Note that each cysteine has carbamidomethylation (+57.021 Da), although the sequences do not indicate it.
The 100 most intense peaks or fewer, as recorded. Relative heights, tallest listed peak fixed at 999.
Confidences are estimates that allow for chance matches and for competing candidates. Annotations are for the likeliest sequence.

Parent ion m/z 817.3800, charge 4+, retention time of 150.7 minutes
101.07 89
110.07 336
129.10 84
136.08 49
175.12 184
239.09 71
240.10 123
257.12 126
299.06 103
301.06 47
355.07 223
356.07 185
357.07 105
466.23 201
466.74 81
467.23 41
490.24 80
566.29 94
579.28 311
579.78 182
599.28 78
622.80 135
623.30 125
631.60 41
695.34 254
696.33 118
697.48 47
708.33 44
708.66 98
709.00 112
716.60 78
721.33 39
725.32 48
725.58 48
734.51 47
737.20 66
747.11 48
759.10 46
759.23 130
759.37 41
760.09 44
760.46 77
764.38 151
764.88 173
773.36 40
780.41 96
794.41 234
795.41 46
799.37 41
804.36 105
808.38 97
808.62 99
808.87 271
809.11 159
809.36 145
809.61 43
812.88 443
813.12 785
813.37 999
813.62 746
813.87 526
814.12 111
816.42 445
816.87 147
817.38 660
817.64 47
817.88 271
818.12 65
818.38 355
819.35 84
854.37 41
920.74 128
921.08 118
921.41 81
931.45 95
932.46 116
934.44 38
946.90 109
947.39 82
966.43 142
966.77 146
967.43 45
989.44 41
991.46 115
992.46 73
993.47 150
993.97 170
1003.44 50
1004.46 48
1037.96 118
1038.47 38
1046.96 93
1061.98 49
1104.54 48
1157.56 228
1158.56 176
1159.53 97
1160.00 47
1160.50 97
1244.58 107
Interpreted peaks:
175.12 → y1 +R
467.23 → y3 +YE
566.29 → y4 +V
695.34 → y5 +E
794.41 → y6 +V
931.45 → y7 +H
466.23 → y7++
1157.56 → y9 +PE
579.28 → y9++
1244.58 → y10 +S
622.80 → y10++
993.47 → y17++
1061.98 → y18++ +H
708.33 → y18+++
257.12 → b2 +QQ
240.10 → b2-NH3
490.24 → b4-NH3
804.36 → b7-NH3
989.44 → b9-NH3
1159.53 → b21-NH3++
101.07 → a1
812.88 → prec-NH3++++
110.07 → imm. H
136.08 → imm. Y
466.74 → y7++ iso1
579.78 → y9++ iso1
623.30 → y10++ iso1
696.33 → y5 iso1
795.41 → y6 iso1
813.12 → prec-NH3++++ iso1
813.37 → prec-NH3++++ iso2
813.62 → prec-NH3++++ iso3
932.46 → y7 iso1
993.97 → y17++ iso1
1158.56 → y9 iso1
Sequence: QQLHGQEQGHHGQEEQGLSPEHVEVYER at M+1 (confidence 0.85)
Mods: none
Molecular formula: C137H205N45O49
Calculated monoisotopic mass: 3264.4933 Da
Protein: Protamine-2 (PRM2, P04554)
Observed mass: 3265.491 Da (M+1 peak)
Stretches of unproven order: L3-H10, G12-L18, P20-E21, Y26-E27

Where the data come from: The sample under study is from Homo sapiens. The protease here was trypsin. Fragmentation used: HCD.